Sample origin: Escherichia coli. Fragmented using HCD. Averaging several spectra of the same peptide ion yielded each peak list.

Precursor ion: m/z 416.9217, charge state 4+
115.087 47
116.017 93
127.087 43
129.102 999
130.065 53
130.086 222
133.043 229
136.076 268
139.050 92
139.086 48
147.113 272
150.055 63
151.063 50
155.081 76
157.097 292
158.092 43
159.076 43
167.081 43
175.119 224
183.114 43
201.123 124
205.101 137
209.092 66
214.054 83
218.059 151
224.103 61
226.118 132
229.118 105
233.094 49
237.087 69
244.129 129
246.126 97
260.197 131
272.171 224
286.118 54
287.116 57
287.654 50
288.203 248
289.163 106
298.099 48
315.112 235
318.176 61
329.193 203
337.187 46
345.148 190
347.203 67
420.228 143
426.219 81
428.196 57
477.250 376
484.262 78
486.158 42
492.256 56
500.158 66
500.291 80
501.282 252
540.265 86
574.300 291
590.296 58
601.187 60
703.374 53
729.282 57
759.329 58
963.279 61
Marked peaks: 147.113 [y1 +K]; 260.197 [y2 +L]; 420.228 [y3 +C[+57.0215]]; 477.250 [y4 +G]; 574.300 [y5 +P]; 287.654 [y5^2]; 244.129 [b2 +KD]; 729.282 [b6]; 129.102 [y1-18]; 130.086 [y1-17]; 759.329 [y7-17]; 226.118 [b2-18]; 315.112 [internal PGC[+57.0215]]; 428.196 [internal PGC[+57.0215]L]; 486.158 [internal GC[+57.0215]MH]; 500.158 [internal HC[+57.0215]SD]; 133.043 [imm. C(cam)]
Suggested sequence: KDGC[+57.0215]MHC[+57.0215]SDPGC[+57.0215]LK
Reliability: high
Other candidates: none close
Chemical formula: C64H105N21O23S4
Monoisotopic mass: 1663.6575 Da
Matched intensity: 43%
Protein match: Formate dehydrogenase-O iron-sulfur subunit (fdoH, P0AAJ5)
Taxon: Escherichia coli
Order taken from the database: K1-D2, G3-H6, C7-D9